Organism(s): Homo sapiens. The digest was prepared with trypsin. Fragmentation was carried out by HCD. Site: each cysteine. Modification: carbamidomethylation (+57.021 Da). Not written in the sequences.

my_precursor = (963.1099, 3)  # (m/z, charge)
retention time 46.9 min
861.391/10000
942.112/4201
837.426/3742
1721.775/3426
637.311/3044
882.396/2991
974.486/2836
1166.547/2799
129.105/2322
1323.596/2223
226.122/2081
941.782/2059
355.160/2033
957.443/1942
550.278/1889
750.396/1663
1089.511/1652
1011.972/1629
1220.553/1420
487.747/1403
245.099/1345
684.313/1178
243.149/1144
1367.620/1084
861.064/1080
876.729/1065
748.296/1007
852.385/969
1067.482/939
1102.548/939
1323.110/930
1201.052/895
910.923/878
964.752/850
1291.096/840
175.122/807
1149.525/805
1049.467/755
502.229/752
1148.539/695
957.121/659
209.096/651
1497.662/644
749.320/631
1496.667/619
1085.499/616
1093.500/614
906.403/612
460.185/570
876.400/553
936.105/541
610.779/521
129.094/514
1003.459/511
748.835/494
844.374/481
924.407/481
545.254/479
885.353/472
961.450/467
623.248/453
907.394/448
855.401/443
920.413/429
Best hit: KNPM(ox)TNYTTVPQEFMDHSISPFMR
ID confidence: 99%
Modifications: oxidation on M4
Calculated monoisotopic mass: 2886.3139 Da
Precursor mass error: -2.1 ppm
From protein: Sulfotransferase 1A1 (SULT1A1, P50225)
Peaks accounted for: b2-NH3 at 226.122, internal PQE at 355.160, internal NPM(ox)T at 460.185, y8++ at 487.747, internal PQEF at 502.229, y9++ at 545.254, y4 at 550.278, y10++ at 610.779, internal PM(ox)TNY at 623.248, y5 at 637.311, y11++ at 684.313, internal PQEFMD at 748.296, y12++ at 748.835, y6 at 750.396, y7 at 837.426, y14-H2O++ at 852.385, y14++ at 861.391, y22+++ at 882.396, y15++ at 910.923, y23+++ at 920.413, parent-CH4SO+++ at 941.782, parent-CH4SO+++ isotope at 942.112, y16++ at 961.450, y8 at 974.486, y17-NH3++ at 1003.459, y17++ at 1011.972, b9-H2O at 1049.467, b9 at 1067.482, y9 at 1089.511, y18++ at 1093.500, b10-CH4SO at 1102.548, b10-H2O at 1148.539, b10-NH3 at 1149.525, b10 at 1166.547, y20++ at 1201.052, y10 at 1220.553, y11 at 1367.620, y12 at 1496.667, y12 isotope at 1497.662, y14 at 1721.775